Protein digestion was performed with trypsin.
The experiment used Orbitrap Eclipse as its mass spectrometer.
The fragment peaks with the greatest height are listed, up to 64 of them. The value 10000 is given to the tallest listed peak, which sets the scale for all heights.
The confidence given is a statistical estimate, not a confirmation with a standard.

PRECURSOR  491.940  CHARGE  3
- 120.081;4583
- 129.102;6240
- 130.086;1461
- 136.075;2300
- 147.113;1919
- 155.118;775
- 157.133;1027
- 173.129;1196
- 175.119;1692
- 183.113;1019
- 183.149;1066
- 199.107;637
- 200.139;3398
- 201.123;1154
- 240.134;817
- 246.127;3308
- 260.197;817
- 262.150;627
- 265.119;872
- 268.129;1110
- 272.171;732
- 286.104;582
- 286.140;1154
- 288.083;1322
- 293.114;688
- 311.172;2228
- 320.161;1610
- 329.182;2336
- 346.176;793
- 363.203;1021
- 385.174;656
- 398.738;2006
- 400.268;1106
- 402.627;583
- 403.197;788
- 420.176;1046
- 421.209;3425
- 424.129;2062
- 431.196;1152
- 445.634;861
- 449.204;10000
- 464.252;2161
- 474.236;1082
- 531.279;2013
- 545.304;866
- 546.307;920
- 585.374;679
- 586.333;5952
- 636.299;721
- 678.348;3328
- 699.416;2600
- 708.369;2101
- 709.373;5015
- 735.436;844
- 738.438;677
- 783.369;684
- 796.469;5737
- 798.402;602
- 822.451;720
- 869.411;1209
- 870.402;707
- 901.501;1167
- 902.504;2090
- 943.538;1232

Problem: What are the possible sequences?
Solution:
#1 KN[Deamidated]STVFPLGEKPR - 0.95

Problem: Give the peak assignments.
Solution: 120.08 (Imm-F); 175.12 (y1); 272.17 (y2); 398.74 (y7^2+); 400.27 (y3); 464.25 (b9-18^2+); 531.28 (b5); 586.33 (y5); 678.35 (b6); 699.42 (y6); 796.47 (y7); 943.54 (y8)

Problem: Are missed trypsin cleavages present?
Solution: The chain stayed uncut after K1, which makes 1.

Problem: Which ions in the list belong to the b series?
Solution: b5 and b6.

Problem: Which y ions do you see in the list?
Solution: y1, y2, y3, y5, y6, y7 and y8.

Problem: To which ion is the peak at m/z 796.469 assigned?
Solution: That's y7 at m/z 796.469, in other words the last 7 residues (PLGEKPR), charge 1+.